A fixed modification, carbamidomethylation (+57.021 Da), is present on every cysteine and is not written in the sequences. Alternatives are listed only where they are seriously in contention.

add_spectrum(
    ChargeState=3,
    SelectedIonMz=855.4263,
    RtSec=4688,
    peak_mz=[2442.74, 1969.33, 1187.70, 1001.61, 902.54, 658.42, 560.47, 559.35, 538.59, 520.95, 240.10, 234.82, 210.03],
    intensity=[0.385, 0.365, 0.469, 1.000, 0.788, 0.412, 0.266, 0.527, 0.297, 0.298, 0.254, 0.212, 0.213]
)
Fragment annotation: y5 at 559.35, y6 at 658.42, y8 at 902.54, y9 at 1001.61, y11 at 1187.70
Ranked matches:
#1 AATAQDDICGDGTTSVVMLVGELLK, tentative, 60%
Neutral mass: 2563.257 Da

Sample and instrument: The sample was obtained from Fusarium graminearum. Experimental condition: extract: stress granule-enriched fraction. Proteins were cut into peptides with trypsin. What were the spectra measured on? Q Exactive.